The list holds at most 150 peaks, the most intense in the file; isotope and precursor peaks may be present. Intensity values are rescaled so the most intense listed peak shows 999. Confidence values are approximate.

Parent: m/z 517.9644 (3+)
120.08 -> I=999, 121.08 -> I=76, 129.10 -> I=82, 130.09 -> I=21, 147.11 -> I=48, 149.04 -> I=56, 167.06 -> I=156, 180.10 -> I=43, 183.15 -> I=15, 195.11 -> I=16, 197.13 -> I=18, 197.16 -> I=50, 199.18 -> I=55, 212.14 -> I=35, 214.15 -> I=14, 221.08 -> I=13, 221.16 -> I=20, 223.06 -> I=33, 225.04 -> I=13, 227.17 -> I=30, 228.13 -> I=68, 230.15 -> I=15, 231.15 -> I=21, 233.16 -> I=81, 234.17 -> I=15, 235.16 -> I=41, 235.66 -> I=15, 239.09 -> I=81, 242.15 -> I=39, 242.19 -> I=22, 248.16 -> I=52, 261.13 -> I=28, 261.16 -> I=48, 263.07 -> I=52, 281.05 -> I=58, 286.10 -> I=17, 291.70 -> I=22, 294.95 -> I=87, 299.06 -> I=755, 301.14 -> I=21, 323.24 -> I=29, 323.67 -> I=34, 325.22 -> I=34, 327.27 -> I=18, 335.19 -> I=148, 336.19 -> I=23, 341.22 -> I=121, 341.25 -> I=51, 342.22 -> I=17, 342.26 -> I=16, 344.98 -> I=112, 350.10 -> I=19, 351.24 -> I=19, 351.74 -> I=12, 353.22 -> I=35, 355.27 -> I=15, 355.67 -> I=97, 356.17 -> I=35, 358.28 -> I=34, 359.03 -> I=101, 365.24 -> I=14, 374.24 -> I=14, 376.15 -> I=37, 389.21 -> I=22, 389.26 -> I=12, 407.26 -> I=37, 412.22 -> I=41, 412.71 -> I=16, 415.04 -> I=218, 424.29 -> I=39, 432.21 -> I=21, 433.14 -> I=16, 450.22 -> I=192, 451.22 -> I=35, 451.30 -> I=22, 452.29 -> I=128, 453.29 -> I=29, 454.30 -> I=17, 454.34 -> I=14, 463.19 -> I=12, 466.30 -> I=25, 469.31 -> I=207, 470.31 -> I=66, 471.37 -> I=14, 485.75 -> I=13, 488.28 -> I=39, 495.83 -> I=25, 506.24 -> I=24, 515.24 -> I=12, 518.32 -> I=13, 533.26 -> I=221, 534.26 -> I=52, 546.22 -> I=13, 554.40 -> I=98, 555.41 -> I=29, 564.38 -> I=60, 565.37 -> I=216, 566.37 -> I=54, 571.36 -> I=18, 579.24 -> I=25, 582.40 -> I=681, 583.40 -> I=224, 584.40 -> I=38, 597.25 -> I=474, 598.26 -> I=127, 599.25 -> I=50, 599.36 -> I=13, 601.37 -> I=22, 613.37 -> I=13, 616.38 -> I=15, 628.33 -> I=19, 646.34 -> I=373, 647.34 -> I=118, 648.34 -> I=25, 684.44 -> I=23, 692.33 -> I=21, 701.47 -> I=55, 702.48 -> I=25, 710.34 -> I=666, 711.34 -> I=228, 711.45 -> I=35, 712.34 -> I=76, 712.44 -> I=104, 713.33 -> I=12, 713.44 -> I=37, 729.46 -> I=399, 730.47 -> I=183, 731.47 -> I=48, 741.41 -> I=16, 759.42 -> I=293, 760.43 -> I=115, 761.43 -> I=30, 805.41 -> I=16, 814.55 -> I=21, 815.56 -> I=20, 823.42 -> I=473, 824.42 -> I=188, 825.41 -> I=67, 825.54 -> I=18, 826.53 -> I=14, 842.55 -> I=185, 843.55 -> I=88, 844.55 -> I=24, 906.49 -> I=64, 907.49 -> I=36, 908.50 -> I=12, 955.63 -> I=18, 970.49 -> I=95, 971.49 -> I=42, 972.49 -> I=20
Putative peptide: KLVQLFLLM(+15.99)DSTK (prob. 0.99)
PTMs: oxidation on M9 | Chemical formula: C71H122N16O20S | Monoisotopic mass: 1550.8742 Da | Mass error: -1.8 ppm | Intensity explained: 78% | Bond coverage: 11 of 12 | Protein match: Melanoma-associated antigen E1 (MAGEE1, Q9HCI5) | Precursor neutral mass: 1550.871 Da | Residues whose order the peaks leave open: K1-L2
Annotation:
m/z 120.08: imm(F)
m/z 121.08: imm(F) isotope
m/z 129.10: y1-H2O
m/z 130.09: y1-NH3
m/z 147.11: y1
m/z 199.18: int LL-CO
m/z 214.15: int QL-CO
m/z 227.17: int LL
m/z 228.13: int VQ
m/z 230.15: y2-H2O
m/z 233.16: int LF-CO
m/z 234.17: int LF-CO isotope
m/z 235.16: b4^2
m/z 235.66: b4^2 isotope
m/z 242.15: int QL
m/z 242.19: b2
m/z 248.16: y2
m/z 261.13: int LM(+15.99)
m/z 261.16: int LF
m/z 263.07: int M(+15.99)D
m/z 291.70: b5^2
m/z 323.24: b3-H2O
m/z 323.67: y6-CH4SO^2
m/z 335.19: y3
m/z 336.19: y3 isotope
m/z 341.22: int LVQ
m/z 341.25: b3
m/z 342.22: int LVQ isotope
m/z 342.26: b3 isotope
m/z 350.10: int M(+15.99)DS
m/z 355.67: y6^2
m/z 356.17: y6^2 isotope
m/z 365.24: b6^2
m/z 374.24: int LFL
m/z 376.15: int LM(+15.99)D
m/z 412.22: y7^2
m/z 412.71: y7^2 isotope
m/z 432.21: y4-H2O
m/z 450.22: y4
m/z 451.22: y4 isotope
m/z 451.30: b4-H2O
m/z 452.29: b4-NH3
m/z 453.29: b4-NH3 isotope
m/z 454.30: b4-NH3 2nd isotope
m/z 463.19: int LM(+15.99)DS
m/z 469.31: b4
m/z 470.31: b4 isotope
m/z 485.75: y8^2
m/z 533.26: y5-CH4SO
m/z 534.26: y5-CH4SO isotope
m/z 554.40: a5
m/z 555.41: a5 isotope
m/z 564.38: b5-H2O
m/z 565.37: b5-NH3
m/z 566.37: b5-NH3 isotope
m/z 579.24: y5-H2O
m/z 582.40: b5
m/z 583.40: b5 isotope
m/z 584.40: b5 2nd isotope
m/z 597.25: y5
m/z 598.26: y5 isotope
m/z 599.25: y5 2nd isotope
m/z 646.34: y6-CH4SO
m/z 647.34: y6-CH4SO isotope
m/z 648.34: y6-CH4SO 2nd isotope
m/z 692.33: y6-H2O
m/z 701.47: a6
m/z 702.48: a6 isotope
m/z 710.34: y6
m/z 711.34: y6 isotope
m/z 711.45: b6-H2O
m/z 712.44: b6-NH3
m/z 713.44: b6-NH3 isotope
m/z 729.46: b6
m/z 730.47: b6 isotope
m/z 731.47: b6 2nd isotope
m/z 759.42: y7-CH4SO
m/z 760.43: y7-CH4SO isotope
m/z 761.43: y7-CH4SO 2nd isotope
m/z 805.41: y7-H2O
m/z 814.55: a7
m/z 815.56: a7 isotope
m/z 823.42: y7
m/z 824.42: y7 isotope
m/z 842.55: b7
m/z 843.55: b7 isotope
m/z 844.55: b7 2nd isotope
m/z 906.49: y8-CH4SO
m/z 907.49: y8-CH4SO isotope
m/z 908.50: y8-CH4SO 2nd isotope
m/z 955.63: b8
m/z 970.49: y8
m/z 971.49: y8 isotope

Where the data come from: The sample comes from Homo sapiens. Digestion enzyme: trypsin. Acquired with HCD fragmentation.